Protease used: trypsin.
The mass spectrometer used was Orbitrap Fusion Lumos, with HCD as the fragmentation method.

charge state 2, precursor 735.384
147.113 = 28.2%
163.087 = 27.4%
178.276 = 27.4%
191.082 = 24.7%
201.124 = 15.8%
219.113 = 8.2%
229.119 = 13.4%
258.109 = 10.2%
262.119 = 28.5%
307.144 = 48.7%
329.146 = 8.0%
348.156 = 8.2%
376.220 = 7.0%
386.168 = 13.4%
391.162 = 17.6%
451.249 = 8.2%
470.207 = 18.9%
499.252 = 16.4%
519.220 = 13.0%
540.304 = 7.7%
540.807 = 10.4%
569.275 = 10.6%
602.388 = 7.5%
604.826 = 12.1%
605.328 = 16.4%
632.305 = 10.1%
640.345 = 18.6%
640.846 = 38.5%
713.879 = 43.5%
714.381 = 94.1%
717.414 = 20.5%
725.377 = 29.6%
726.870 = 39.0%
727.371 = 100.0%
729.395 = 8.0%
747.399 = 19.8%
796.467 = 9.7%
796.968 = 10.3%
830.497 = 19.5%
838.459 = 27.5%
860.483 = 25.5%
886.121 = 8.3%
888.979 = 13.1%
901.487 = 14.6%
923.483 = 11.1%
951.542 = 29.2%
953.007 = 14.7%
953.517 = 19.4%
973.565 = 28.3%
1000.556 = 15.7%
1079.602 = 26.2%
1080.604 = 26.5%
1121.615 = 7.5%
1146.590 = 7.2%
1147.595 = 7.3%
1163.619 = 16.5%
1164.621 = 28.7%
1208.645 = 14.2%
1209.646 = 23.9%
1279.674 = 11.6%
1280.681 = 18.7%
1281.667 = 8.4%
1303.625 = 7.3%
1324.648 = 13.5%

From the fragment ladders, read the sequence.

Given a precursor m/z of 735.384 and a charge of 2+, the neutral mass equals 1468.753 Da.

y series (read from the C-terminus; start 19.018, water plus a proton):
y1 147.113: +128.095 = K
y2 307.144: +160.031 = C(+57.02)
y3 470.207: +163.063 = Y
y4 569.275: +99.068 = V
y5 725.377: +156.102 = R
y6 838.459: +113.082 = L/I
y7 951.542: +113.083 = L/I
y8 1079.602: +128.060 = Q
y9 1208.645: +129.043 = E
y10 1279.674: +71.029 = A
Last y ion to MH+: 190.09 = F with the terminal +43.01

b ions: N-terminus first, starting mass one proton (1.007):
b1 191.082: +190.075 = F with the terminal +43.01
b2 262.119: +71.037 = A
b3 391.162: +129.043 = E
b4 519.220: +128.058 = Q
b5 632.305: +113.085 = L/I
b7 901.487: +269.182 = maybe L/I + R; order not shown
b8 1000.556: +99.069 = V
b9 1163.619: +163.063 = Y
(MH+ - H2O) less the final b ion: 288.13 = maybe C(+57.02) + K; order not shown

Match: [Carbamyl]-FAEQLIRVYC[Carbamidomethyl]K, calculated mass 1468.750 Da. The ladders do not distinguish L from I.

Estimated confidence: high, 90%
Fragment annotation: y_1 (147.113) | y_2 (307.144) | y_3 (470.207) | y_4 (569.275) | y_5 (725.377) | y_6 (838.459) | y_7 (951.542) | y_8 (1079.602) | y_8^2 (540.304) | y_9 (1208.645) | y_9^2 (604.826) | y_10 (1279.674) | y_10^2 (640.345) | b_1 (191.082) | b_2 (262.119) | b_3 (391.162) | b_4 (519.220) | b_5 (632.305) | b_7 (901.487) | b_7^2 (451.249) | b_8 (1000.556) | b_9 (1163.619) | b_6-H2O (727.371) | b_9-NH3 (1146.590) | a_1 (163.087) | p-NH3^2 (726.870) | internal-EQ (258.109) | internal-AEQ (329.146) | y_8^2 M+1 (540.807) | y_9^2 M+1 (605.328) | y_8 M+1 (1080.604) | b_9-NH3 M+1 (1147.595)